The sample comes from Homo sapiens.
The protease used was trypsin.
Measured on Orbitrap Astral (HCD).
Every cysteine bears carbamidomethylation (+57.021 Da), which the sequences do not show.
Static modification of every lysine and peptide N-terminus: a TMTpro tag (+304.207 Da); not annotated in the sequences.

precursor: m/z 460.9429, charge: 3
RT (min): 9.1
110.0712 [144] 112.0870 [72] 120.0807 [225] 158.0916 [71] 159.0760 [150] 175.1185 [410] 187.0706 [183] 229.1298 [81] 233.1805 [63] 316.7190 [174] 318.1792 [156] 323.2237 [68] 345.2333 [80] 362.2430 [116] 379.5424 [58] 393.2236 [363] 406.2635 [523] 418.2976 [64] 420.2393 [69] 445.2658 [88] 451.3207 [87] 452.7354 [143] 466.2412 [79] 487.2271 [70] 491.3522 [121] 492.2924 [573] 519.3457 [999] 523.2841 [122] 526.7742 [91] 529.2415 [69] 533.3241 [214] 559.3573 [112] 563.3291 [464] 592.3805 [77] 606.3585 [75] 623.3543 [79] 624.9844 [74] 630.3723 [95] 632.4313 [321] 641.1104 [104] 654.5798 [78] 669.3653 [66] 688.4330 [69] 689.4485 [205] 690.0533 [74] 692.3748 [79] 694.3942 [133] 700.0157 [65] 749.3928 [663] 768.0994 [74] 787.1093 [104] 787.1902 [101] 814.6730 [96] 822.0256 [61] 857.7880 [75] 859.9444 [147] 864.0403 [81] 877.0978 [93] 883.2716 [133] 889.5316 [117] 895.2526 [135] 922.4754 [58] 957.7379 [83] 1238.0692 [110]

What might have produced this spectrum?
TLIGEAVFAR, very high, 99%

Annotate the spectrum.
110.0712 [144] [none] 112.0870 [72] [immonium R-NH3] 120.0807 [225] [immonium F] 158.0916 [71] [y1-NH3] 159.0760 [150] [int GE-CO] 175.1185 [410] [y1] 187.0706 [183] [int GE] 229.1298 [81] [y2-NH3] 233.1805 [63] [none] 316.7190 [174] [none] 318.1792 [156] [int AVF] 323.2237 [68] [none] 345.2333 [80] [none] 362.2430 [116] [none] 379.5424 [58] [none] 393.2236 [363] [y3] 406.2635 [523] [b1] 418.2976 [64] [none] 420.2393 [69] [none] 445.2658 [88] [none] 451.3207 [87] [none] 452.7354 [143] [none] 466.2412 [79] [none] 487.2271 [70] [none] 491.3522 [121] [a2] 492.2924 [573] [y4] 519.3457 [999] [b2] 523.2841 [122] [none] 526.7742 [91] [none] 529.2415 [69] [none] 533.3241 [214] [none] 559.3573 [112] [none] 563.3291 [464] [y5] 592.3805 [77] [none] 606.3585 [75] [none] 623.3543 [79] [none] 624.9844 [74] [none] 630.3723 [95] [none] 632.4313 [321] [b3] 641.1104 [104] [none] 654.5798 [78] [none] 669.3653 [66] [none] 688.4330 [69] [none] 689.4485 [205] [b4] 690.0533 [74] [none] 692.3748 [79] [y6] 694.3942 [133] [none] 700.0157 [65] [none] 749.3928 [663] [y7] 768.0994 [74] [none] 787.1093 [104] [none] 787.1902 [101] [none] 814.6730 [96] [none] 822.0256 [61] [none] 857.7880 [75] [none] 859.9444 [147] [none] 864.0403 [81] [none] 877.0978 [93] [none] 883.2716 [133] [none] 889.5316 [117] [b6] 895.2526 [135] [none] 922.4754 [58] [none] 957.7379 [83] [none] 1238.0692 [110] [none]